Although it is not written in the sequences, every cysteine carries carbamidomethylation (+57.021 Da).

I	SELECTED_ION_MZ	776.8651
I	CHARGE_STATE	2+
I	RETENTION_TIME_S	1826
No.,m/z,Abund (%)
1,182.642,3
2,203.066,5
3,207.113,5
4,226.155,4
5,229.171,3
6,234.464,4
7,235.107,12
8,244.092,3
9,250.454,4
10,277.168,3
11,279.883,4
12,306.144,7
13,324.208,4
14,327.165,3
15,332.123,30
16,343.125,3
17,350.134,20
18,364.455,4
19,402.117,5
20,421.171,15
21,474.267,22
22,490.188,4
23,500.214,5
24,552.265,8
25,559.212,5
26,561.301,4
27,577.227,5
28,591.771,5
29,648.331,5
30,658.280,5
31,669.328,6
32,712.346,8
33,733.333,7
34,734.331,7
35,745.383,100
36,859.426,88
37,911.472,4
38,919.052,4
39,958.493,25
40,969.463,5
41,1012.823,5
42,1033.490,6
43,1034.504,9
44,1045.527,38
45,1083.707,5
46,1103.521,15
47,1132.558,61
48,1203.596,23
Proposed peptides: {"DSFASSVNPSSPTTR": "99%"}
Chemical formula: C64H101N19O26
Explained intensity: 75%
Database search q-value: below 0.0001
Observed mass: 1551.716 Da
Residues whose order the peaks leave open: D1-S2, P12-R15
Peak identities:
* 745.383 = y7
* 859.426 = y8
* 1132.558 = y11
* 1045.527 = y10
* 332.123 = b3-18
* 958.493 = y9
* 1203.596 = y12
* 474.267 = y4
* 350.134 = b3
* 421.171 = b4
* 235.107 = internal SF
* 306.144 = internal SFA
* 207.113 = internal SF-28
* 203.066 = b2
* 648.331 = y6
* 577.227 = b6-18
* 490.188 = b5-18
* 561.301 = y5

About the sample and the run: Species of origin: Thermochaetoides thermophila. Experimental condition: material: purified mitochondrial complex I. The enzyme used for digestion was trypsin. Measured on Orbitrap Fusion Lumos (HCD).